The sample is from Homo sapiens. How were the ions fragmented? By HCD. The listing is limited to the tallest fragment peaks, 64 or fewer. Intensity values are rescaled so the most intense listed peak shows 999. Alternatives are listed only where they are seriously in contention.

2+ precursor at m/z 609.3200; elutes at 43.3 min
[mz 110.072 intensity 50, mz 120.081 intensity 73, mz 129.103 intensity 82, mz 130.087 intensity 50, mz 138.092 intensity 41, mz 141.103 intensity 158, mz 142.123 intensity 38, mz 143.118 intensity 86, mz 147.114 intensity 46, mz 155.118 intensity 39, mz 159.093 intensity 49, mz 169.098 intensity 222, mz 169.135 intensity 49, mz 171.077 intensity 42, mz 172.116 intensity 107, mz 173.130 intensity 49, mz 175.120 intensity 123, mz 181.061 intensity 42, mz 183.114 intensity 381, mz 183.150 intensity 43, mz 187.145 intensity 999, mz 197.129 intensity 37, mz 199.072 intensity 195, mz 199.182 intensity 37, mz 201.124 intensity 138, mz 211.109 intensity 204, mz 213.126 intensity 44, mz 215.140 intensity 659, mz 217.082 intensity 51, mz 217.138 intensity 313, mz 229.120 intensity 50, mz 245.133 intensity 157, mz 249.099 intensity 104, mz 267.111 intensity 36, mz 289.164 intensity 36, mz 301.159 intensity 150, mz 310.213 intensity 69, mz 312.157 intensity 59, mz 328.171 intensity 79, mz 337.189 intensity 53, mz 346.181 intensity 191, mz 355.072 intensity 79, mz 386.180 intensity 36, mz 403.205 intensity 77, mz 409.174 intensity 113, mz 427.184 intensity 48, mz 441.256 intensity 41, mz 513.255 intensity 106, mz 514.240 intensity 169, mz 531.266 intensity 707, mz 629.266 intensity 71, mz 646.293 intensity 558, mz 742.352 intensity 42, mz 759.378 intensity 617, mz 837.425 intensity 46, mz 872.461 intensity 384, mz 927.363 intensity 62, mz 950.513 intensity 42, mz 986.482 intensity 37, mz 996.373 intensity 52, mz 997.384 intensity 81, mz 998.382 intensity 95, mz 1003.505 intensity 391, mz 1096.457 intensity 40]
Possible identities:
#1 TLMLLDQNNR (high, 99%)
Mods: none
Elemental formula: C50H88N16O17S
Calculated mass: 1216.6234 Da
Mass error: +1.7 ppm
Explained intensity: 65%
Residues the ladder does not order: T1-L2
Marked peaks:
175.12	y1
289.16	y2
403.21	y3
531.27	y4
646.29	y5
759.38	y6
872.46	y7
1003.51	y8
215.14	b2
346.18	b3
386.18	y3-NH3
513.26	y4-H2O
514.24	y4-NH3
629.27	y5-NH3
742.35	y6-NH3
986.48	y8-NH3
197.13	b2-H2O
328.17	b3-H2O
441.26	b4-H2O
187.15	a2
201.12	LD-CO internal
217.14	LM-CO internal
229.12	LD internal
245.13	LM internal